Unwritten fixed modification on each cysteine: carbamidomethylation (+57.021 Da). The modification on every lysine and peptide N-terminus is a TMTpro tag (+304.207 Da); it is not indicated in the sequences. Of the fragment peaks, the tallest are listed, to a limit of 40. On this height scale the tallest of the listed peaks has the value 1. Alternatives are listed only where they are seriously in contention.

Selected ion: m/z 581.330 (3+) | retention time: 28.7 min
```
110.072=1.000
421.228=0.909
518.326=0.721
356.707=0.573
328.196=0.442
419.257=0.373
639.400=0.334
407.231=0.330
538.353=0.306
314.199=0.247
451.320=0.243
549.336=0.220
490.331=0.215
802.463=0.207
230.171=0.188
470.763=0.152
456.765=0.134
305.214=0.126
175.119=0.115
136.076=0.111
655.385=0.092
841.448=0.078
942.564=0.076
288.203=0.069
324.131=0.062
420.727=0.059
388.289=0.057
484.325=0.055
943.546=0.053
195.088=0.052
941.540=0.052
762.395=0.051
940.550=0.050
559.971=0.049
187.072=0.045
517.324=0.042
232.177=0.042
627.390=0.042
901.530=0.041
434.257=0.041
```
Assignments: y1 +K (451.320), y2 +S (538.353), y3 +T (639.400), y4 +Y (802.463), y5 +V (901.530), b1 +N (419.257), b2 +V (518.326), b3 +H (655.385), b3^2 (328.196), b4^2 +G (356.707), b5 +E (841.448), b5^2 (421.228), b6^2 +V (470.763), a2 (490.331), a3 (627.390), GE internal (187.072), HG internal (195.088), HGE internal (324.131), imm H (110.072), imm Y (136.076), whole tag (305.214)
Sequence: NVHGEVYTSK
Probability correct: 99%
Runners-up: none
PTMs: only the fixed ones | Chemical formula: C65[13C]14H126N16[15N]4O23 | Explained intensity: 76% | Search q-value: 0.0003

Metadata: Material from Arabidopsis thaliana was analysed. Sample conditions: material: seedlings; medium: MS solid medium. Digest: trypsin. Mass spectrometer Q Exactive HF, fragmentation HCD.